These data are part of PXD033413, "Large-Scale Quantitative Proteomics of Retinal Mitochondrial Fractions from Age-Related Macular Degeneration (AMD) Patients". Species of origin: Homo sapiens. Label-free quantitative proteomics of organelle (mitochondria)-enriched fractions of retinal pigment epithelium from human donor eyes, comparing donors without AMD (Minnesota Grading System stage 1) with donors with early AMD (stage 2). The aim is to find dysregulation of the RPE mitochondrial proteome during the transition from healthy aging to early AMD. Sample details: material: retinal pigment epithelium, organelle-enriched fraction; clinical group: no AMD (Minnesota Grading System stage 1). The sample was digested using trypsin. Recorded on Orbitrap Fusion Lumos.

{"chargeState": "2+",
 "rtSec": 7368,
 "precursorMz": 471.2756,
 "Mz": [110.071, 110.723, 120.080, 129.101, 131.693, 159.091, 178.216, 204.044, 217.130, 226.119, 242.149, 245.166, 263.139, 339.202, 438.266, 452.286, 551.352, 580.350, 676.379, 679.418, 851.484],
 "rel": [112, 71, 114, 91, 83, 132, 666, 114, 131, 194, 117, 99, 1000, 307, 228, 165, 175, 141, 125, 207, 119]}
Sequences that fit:
  VPQILQPF | 0.60
Peak assignments:
* 120.080 = imm F
* 263.139 = y2
* 339.202 = int(PQI)
* 438.266 = b4
* 452.286 = int(PQIL)
* 551.352 = b5
* 679.418 = b6